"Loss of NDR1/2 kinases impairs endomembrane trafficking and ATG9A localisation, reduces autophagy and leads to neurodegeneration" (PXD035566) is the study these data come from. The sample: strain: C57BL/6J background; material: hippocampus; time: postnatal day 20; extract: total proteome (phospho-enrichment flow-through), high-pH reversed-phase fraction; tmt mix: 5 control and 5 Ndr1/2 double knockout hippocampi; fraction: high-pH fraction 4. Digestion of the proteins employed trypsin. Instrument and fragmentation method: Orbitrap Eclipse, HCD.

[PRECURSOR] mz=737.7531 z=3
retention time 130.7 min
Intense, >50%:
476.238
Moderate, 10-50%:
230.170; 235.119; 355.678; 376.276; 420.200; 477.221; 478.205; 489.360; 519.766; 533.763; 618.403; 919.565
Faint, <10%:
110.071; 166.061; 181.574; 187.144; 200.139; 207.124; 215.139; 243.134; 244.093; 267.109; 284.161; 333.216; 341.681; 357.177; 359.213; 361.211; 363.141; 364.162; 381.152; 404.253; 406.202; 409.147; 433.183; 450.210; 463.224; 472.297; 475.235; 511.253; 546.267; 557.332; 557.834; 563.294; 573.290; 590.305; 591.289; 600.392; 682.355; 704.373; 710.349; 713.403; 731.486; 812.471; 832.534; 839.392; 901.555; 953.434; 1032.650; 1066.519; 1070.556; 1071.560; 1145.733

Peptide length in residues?
It has 15 residues.

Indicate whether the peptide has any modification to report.
Yes, the peptide bears a TMT 6/10/11-plex tag on the N-terminus and a TMT 6/10/11-plex tag on K15.

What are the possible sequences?
[TMT6plex]-MDPHENILLSTLEIK[TMT6plex]
Posterior probability: 99%

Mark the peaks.
476.238 b2, 477.221 b6^2, 376.276 y1, 478.205 int(PHEN), 235.119 int(PH), 489.360 y2, 420.200 b5^2, 533.763 b7^2, 919.565 y6, 618.403 y3, 230.170 whole tag, 355.678 b4^2, 573.290 b3, 110.071 immonium H, 1032.650 y7, 731.486 y4, 591.289 int(PHENI), 832.534 y5, 364.162 int(PHE), 710.349 b4, 1145.733 y8, 590.305 b8^2, 361.211 b1, 953.434 b6, 207.124 int(PH-CO), 839.392 b5, 704.373 int(PHENIL), 600.392 y3-H2O, 244.093 int(EN), 682.355 a4, 381.152 int(HEN), 187.144 int(TL-CO), 1066.519 b7, 215.139 int(TL), 901.555 y6-H2O, 333.216 a1, 363.141 int(HEN-H2O), 243.134 int(LE), 357.177 int(ENI), 267.109 int(HE)